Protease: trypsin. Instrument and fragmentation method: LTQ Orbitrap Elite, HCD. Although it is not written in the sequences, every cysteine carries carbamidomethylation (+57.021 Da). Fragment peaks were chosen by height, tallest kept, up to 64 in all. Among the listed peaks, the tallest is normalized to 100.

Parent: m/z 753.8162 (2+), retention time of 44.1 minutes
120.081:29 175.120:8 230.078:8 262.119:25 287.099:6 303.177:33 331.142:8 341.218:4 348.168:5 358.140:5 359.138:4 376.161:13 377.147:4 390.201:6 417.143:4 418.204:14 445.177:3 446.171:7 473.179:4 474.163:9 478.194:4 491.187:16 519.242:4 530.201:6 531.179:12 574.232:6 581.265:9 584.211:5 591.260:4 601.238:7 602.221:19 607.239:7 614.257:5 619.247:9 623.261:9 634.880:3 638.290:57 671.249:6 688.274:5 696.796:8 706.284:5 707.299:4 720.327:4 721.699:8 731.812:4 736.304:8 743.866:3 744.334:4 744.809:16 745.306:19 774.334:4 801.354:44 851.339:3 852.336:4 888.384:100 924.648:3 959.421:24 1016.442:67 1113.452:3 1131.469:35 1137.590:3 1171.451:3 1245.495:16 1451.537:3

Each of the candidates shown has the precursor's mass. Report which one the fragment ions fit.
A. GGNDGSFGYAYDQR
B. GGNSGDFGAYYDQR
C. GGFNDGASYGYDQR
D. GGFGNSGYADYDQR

Result: C, GGFNDGASYGYDQR.

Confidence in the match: almost certain
Identified fragments: 120.081 = imm(F); 175.120 = y1; 230.078 = int. ND; 262.119 = b3; 287.099 = int. NDG; 303.177 = y2; 348.168 = a4; 359.138 = b4-NH3; 376.161 = b4; 377.147 = int. FND; 418.204 = y3; 473.179 = b5-H2O; 474.163 = b5-NH3; 491.187 = b5; 530.201 = b6-H2O; 531.179 = b6-NH3; 581.265 = y4; 601.238 = b7-H2O; 602.221 = b7-NH3; 614.257 = y11-H2O²⁺; 619.247 = b7; 623.261 = y11²⁺; 638.290 = y5; 688.274 = b8-H2O; 696.796 = y12²⁺; 706.284 = b8; 744.809 = precursor-H2O²⁺; 745.306 = precursor-NH3²⁺; 801.354 = y6; 851.339 = b9-H2O; 888.384 = y7; 959.421 = y8; 1016.442 = y9; 1113.452 = y10-H2O; 1131.469 = y10